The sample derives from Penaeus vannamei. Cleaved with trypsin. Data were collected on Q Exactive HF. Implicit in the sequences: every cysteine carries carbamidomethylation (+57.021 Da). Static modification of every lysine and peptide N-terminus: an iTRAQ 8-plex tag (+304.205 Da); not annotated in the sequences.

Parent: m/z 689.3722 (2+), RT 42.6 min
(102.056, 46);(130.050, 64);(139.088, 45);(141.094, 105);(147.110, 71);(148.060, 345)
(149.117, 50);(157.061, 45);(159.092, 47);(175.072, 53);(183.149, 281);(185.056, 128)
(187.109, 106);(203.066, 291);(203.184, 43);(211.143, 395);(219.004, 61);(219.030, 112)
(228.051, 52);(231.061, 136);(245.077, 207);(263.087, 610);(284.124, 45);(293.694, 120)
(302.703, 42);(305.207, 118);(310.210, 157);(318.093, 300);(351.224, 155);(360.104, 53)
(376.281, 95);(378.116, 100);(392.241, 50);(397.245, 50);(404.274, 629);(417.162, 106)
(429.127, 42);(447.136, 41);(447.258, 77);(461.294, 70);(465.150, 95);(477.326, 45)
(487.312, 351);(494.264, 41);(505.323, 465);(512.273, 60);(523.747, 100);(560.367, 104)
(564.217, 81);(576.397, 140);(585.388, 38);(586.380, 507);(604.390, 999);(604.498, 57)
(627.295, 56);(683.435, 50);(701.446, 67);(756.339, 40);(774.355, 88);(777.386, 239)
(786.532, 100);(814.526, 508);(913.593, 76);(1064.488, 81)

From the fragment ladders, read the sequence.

The precursor sits at m/z 689.3722 with charge 2+, so the neutral mass is 1376.730 Da.

y ions: C-terminus first, starting mass water plus a proton (19.018):
y1 148.060: +129.042 = E
y2 263.087: +115.027 = D
y3 378.116: +115.029 = D
y4 465.150: +87.034 = S
y5 564.217: +99.067 = V
y7 774.355: +210.138 = a gap that could be L/I + P
What is left from the last y ion to MH+: 603.38 = a gap that could be L/I + W, after taking off the terminal +304.21

The b series is read from the N-terminus and starts from a proton (1.007):
b1 404.274: +403.267 = V with the terminal +304.21
b2 505.323: +101.049 = T
b3 604.390: +99.067 = V
b4 701.446: +97.056 = P
b5 814.526: +113.080 = L/I
b6 913.593: +99.067 = V

The match is VTVPIVSDDE (calculated mass 1376.734 Da). The masses do not tell L from I, so that choice is not read from the ladders.

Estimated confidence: 99%
Peak identities: y1 (148.060), y2 (263.087), y3 (378.116), y4 (465.150), y5 (564.217), y7 (774.355), b1 (404.274), b2 (505.323), b3 (604.390), b4 (701.446), b5 (814.526), b6 (913.593), y1-H2O (130.050), y2-H2O (245.077), y3-H2O (360.104), y4-H2O (447.136), y7-H2O (756.339), b2-H2O (487.312), b3-H2O (586.380), b4-H2O (683.435), a1 (376.281), a2 (477.326), a3 (576.397), a5 (786.532), SD-CO internal (175.072), PI-CO internal (183.149), SD-H2O internal (185.056), VS internal (187.109), SD internal (203.066), PI internal (211.143), DD internal (231.061), VPI internal (310.210), SDD internal (318.093), PIVS internal (397.245), VSDD internal (417.162), PIVSD internal (512.273), PIVSDD internal (627.295), immonium E (102.056)